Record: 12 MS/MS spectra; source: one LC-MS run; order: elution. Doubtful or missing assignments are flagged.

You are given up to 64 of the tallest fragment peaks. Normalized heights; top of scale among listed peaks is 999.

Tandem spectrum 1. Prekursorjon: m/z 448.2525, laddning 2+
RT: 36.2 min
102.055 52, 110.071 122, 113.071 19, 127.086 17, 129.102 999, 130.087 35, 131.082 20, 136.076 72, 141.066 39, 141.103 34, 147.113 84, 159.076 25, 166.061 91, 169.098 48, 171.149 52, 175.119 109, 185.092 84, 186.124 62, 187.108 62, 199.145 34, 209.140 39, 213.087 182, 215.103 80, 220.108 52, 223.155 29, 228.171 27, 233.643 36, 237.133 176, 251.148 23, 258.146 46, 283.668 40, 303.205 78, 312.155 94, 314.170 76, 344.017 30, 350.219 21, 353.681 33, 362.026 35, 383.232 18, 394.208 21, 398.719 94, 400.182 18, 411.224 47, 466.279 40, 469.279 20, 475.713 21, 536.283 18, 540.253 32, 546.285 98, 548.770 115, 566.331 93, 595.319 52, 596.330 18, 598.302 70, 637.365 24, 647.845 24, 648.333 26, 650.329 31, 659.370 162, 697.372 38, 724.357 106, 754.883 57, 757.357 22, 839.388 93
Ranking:
* VHIGADGVK 99%
Formula: C39H66N12O12
Labelled peaks: {"y1-H2O": 129.102, "b2": 237.133, "y7": 659.370, "imm(H)": 110.071, "y6": 546.285, "y8++": 398.719, "y1": 147.113, "y3": 303.205, "a2": 209.140, "y1-NH3": 130.087, "b7": 650.329, "y2-H2O": 228.171, "b3": 350.219}
Looks chimeric with: GKPDVVVKEDEEYKR, charge 4, m/z 448.49; its peaks: y1 175.119, b2 186.124, y3 466.279, y4 595.319, y5 724.357, y6 839.388

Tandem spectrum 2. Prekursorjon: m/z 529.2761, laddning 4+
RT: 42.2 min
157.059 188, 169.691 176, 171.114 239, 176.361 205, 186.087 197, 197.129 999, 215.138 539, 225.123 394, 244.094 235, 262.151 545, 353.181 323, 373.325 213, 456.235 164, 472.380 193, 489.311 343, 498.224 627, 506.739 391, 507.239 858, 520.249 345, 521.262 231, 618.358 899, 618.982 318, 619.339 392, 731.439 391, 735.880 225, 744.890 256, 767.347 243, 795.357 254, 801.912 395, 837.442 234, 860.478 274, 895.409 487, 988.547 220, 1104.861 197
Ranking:
* ELQAANENKQQELESVRK 90%
Formula: C87H148N28O33
Labelled peaks: {"y5": 618.358, "a2": 215.138, "b2-H2O": 225.123, "y6": 731.439, "y4": 489.311, "b3-H2O": 353.181, "y7": 860.478, "y12-NH3++": 735.880, "y8": 988.547}

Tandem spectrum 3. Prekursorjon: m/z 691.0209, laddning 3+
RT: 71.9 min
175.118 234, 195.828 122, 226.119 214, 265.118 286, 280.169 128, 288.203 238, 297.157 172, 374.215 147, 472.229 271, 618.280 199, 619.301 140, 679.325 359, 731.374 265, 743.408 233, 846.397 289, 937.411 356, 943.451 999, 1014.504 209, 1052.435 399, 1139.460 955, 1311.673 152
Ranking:
* EYVQKLPAQAPDLEDAQR 90%
Formula: C90H143N25O31
Labelled peaks: {"y8": 943.451, "y7": 846.397, "a2": 265.118, "y8++": 472.229, "y6": 731.374, "y1": 175.118, "b6-H2O": 743.408, "y9": 1014.504, "y5": 618.280, "int. PAQ": 297.157, "y3": 374.215}

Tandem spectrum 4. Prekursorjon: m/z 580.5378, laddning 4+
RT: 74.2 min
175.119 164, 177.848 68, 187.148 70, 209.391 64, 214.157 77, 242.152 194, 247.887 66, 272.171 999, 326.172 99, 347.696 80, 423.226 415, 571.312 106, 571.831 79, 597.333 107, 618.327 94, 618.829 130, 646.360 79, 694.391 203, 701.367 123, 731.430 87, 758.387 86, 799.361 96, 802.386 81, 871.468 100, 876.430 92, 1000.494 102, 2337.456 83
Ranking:
* LQYYHEHSVPSHFPPLDPR 90%
Formula: C108H151N29O29
Labelled peaks: {"y2": 272.171, "int. PPLD": 423.226, "y6": 694.391, "b2": 242.152, "y1": 175.119, "y5": 597.333, "int. PLD": 326.172, "y15++": 876.430, "y6++": 347.696, "a2": 214.157}

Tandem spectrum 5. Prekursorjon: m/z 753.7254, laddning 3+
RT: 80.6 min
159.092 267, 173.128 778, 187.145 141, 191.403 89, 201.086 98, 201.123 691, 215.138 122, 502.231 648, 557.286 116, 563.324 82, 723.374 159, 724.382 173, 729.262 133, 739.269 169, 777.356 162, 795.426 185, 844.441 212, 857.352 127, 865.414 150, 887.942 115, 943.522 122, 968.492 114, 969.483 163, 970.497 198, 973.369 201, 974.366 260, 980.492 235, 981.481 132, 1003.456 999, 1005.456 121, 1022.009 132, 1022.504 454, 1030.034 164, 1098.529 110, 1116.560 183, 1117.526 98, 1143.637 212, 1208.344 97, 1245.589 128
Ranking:
* SLVSVTKEGLELPEDEEEKK 90%
Formula: C97H163N23O38
Labelled peaks: {"y8": 1003.456, "a2": 173.128, "b2": 201.123, "y8++": 502.231, "y17++": 980.492, "b11": 1143.637, "y9": 1116.560, "y18++": 1030.034, "y6": 777.356, "int. PEDEEE": 729.262, "y10": 1245.589, "y9-H2O": 1098.529}

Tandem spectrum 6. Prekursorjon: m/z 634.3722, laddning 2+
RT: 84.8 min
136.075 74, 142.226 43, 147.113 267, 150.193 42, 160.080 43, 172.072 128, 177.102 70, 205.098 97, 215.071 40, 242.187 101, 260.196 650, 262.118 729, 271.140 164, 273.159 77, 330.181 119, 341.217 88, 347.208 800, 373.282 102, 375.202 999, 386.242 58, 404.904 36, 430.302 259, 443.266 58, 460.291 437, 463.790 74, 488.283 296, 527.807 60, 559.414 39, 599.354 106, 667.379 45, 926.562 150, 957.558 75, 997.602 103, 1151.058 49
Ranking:
* NGVAPGAQILSIK 90%
Formula: C56H98N16O17
Labelled peaks: {"y2": 260.196, "y1": 147.113, "b3": 271.140, "y9": 926.562, "b2": 172.072, "y10": 997.602, "y2-H2O": 242.187, "y9++": 463.790}

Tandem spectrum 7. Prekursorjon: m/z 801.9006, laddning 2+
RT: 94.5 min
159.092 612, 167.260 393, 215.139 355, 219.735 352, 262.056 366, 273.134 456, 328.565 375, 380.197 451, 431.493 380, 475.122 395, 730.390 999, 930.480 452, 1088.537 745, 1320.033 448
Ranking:
* TLNWSAAEPGAWATK 90%
Formula: C73H107N19O22
Labelled peaks: {"y7": 730.390, "y11": 1088.537, "imm(W)": 159.092, "y9": 930.480, "b2": 215.139}

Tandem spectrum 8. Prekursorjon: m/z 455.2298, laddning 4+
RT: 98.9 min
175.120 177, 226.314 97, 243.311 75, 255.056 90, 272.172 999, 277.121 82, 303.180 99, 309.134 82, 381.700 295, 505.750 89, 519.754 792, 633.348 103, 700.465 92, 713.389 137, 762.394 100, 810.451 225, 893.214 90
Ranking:
* RIEPHEFEVFFDPR 90%
Formula: C85H120N22O23
Labelled peaks: {"y2": 272.172, "b8++": 519.754, "b6++": 381.700, "y1": 175.120, "b5": 633.348, "b6": 762.394, "int. EF": 277.121}

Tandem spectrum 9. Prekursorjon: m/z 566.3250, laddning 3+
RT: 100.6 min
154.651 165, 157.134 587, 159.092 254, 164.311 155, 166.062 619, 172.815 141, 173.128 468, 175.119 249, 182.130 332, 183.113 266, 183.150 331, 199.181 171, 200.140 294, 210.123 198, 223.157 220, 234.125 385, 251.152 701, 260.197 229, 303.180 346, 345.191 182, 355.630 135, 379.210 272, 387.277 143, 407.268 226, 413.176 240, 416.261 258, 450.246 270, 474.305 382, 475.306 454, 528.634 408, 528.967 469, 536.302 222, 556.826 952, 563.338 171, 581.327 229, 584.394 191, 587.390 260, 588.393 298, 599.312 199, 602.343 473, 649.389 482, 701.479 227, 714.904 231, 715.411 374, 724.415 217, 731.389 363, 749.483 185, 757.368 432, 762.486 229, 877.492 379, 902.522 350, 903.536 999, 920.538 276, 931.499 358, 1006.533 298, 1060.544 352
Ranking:
* IHQALKEDILEFIK 99%
Formula: C79H129N19O22
Labelled peaks: {"b2": 251.152, "y5": 649.389, "y13+++ iso1": 528.967, "y13+++": 528.634, "y7": 877.492, "y12-NH3++": 715.411, "y8": 1006.533, "b3": 379.210, "b4": 450.246, "y12-H2O++": 714.904, "y2": 260.197, "b10++": 581.327, "y6": 762.486, "y3": 407.268, "y4": 536.302, "a2": 223.157, "b5": 563.338}
Looks chimeric with: ALANMHESLEWLAGR, charge 3, m/z 566.62; its peaks: y1 175.119, y3 303.180, y4 416.261, y5 602.343, y6 731.389, y8 931.499, y9 1060.544

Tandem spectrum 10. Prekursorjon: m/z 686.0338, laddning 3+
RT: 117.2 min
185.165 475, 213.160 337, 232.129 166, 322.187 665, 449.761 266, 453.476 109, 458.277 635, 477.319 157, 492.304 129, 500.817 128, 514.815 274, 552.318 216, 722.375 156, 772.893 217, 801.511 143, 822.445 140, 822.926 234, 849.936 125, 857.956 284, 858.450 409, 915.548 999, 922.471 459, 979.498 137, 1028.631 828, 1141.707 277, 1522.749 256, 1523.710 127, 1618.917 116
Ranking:
* VLEAVTQTLTRYPFDFR 90%
Formula: C95H146N24O27
Labelled peaks: {"y2": 322.187, "a2": 185.165, "y15++": 922.471, "y14++ iso1": 858.450, "b2": 213.160, "y14++": 857.956, "y12++": 772.893, "y11++": 722.375, "y13++": 822.445}

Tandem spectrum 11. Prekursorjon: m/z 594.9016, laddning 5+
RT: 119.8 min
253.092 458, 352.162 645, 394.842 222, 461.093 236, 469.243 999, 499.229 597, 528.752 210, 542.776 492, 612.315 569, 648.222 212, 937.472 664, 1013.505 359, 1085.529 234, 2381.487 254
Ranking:
* DHVFIYFTDHGATGILVFPNDDLHVK 60%
Labelled peaks: {"y8++": 469.243, "y8": 937.472, "b3": 352.162, "b4": 499.229, "b5": 612.315, "y9++": 542.776, "b2": 253.092}

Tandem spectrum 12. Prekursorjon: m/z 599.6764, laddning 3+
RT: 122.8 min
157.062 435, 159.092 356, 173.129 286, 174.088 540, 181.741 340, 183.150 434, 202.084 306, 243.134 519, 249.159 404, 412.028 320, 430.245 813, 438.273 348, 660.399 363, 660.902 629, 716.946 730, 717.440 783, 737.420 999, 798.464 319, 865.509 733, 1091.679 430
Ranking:
* NSYLEVLLKLADKYK 99%
Formula: C84H137N19O24
Labelled peaks: {"y6": 737.420, "y7": 865.509, "y12++": 716.946, "a2": 174.088, "int. LE": 243.134, "y9": 1091.679, "y11++": 660.399, "y3": 438.273, "y13++": 798.464, "b2": 202.084}

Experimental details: The sample was sourced from Mus musculus. Digest: trypsin. The instrument in this experiment was Orbitrap Exploris 480; ions were fragmented by HCD.